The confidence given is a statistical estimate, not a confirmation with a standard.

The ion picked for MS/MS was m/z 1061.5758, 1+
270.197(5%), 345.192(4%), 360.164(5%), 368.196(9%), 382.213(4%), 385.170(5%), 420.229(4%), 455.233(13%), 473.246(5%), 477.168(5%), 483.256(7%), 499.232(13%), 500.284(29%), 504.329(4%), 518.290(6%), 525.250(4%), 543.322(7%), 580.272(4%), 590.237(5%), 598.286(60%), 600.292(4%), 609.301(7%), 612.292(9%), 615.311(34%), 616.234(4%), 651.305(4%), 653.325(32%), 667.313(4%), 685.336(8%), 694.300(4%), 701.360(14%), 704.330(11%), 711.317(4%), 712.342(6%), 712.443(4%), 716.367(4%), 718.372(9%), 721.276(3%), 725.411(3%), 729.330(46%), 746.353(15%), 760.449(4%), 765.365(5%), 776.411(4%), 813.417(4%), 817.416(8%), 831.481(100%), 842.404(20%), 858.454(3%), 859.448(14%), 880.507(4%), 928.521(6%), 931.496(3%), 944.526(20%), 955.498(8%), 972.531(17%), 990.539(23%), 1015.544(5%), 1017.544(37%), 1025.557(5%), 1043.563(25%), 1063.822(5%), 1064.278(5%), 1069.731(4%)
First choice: TEIRDMLLA
Conf.: 0.99
Chemical formula: C45H80N12O15S
Theoretical neutral mass: 1060.5587 Da
Precursor mass error: +9.3 ppm
Share of listed intensity explained: 56%
Bonds covered: 6 of 8
Stretches of unproven order: T1-E2, I3-R4
Labelled peaks: 270.197 int IR, 360.164 int DML, 473.246 int DMLL, 483.256 b_4-NH3, 500.284 b_4, 598.286 b_5-NH3, 615.311 b_5, 701.360 y_6-NH3, 729.330 b_6-NH3, 746.353 b_6, 831.481 y_7, 842.404 b_7-NH3, 859.448 b_7, 944.526 a_8, 955.498 b_8-NH3, 972.531 b_8, 1043.563 precursor-H2O

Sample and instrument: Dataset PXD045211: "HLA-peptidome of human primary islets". Sample source (organism): Homo sapiens. Sample conditions: material: pancreatic islets; clinical group: non-diabetic donor; treatment: none (untreated); extract: HLA class I-bound peptides (W6/32 immunoprecipitation). No protease step here; the peptides were measured undigested. Measured on timsTOF SCP.